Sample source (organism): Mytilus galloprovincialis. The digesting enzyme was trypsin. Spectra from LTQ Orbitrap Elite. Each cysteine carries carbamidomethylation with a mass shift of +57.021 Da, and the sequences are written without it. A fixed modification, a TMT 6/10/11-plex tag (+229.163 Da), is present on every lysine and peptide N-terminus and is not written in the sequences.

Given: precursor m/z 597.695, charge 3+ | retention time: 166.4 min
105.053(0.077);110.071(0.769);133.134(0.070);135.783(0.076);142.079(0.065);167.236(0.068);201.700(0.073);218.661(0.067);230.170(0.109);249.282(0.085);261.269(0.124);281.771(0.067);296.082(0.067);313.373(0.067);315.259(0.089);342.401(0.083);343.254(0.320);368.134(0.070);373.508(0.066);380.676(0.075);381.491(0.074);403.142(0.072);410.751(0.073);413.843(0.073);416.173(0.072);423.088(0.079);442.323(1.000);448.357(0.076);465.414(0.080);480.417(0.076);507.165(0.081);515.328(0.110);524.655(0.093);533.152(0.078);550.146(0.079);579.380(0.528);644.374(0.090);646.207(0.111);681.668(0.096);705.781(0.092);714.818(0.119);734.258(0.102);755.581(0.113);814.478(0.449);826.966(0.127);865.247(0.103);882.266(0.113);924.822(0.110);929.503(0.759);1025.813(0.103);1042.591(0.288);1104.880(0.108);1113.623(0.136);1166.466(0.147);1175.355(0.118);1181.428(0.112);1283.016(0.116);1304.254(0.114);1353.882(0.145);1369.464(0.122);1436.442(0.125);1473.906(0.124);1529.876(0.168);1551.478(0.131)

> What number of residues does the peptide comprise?
Residue count: 14.

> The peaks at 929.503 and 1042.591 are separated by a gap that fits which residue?
Here the gap is 113.088, a match for leucine or isoleucine (L/I) with its residue mass of 113.084.

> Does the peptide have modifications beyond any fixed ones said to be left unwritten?
Affirmative: deamidation on N7.

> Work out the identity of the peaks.
515.328: y4+; 644.374: y5+ +E; 814.478: y7+ +GL; 929.503: y8+ +N(deam); 1042.591: y9+ +L; 1113.623: y10+ +A; 343.254: b1+ +I; 442.323: b2+ +V; 579.380: b3+ +H; 315.259: a1+; 110.071: imm H; 230.170: tag ion

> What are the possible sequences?
IVHVALN(deam)GLENILR, 99%